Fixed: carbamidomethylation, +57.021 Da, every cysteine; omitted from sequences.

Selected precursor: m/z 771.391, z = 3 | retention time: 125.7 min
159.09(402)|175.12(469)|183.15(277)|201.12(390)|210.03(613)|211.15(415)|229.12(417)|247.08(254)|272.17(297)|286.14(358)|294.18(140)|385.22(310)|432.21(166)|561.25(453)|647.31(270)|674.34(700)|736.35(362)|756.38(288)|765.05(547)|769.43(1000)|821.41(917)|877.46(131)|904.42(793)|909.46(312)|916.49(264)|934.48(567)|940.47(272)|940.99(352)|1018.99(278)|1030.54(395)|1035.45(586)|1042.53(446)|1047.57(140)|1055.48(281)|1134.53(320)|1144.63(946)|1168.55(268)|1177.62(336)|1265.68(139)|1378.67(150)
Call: IDGFPQEHMLPLLFIECPR (confidence 0.99)
PTMs: only the fixed ones
Monoisotopic mass: 2311.1493 Da
Explained intensity: 58%
Precursor neutral mass: 2311.151 Da
Order not fixed by the main ion series: I1-D2, P5-M9
Ions assigned: 1144.63 y(9); 821.41 y(6); 674.34 y(5); 934.48 y(7); 175.12 y(1); 561.25 y(4); 1042.53 y(17)++; 229.12 b(2); 211.15 int(LP); 1030.54 y(8)-NH3; 201.12 a(2); 736.35 int(PQEHML); 286.14 b(3); 940.99 b(16)++; 272.17 y(2); 1055.48 b(9); 183.15 int(LP-CO); 940.47 y(15)++; 1168.55 b(10); 916.49 y(7)-H2O; 432.21 y(3); 1378.67 b(12); 1047.57 y(8)

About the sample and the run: The digest was prepared with trypsin. Run on Q Exactive.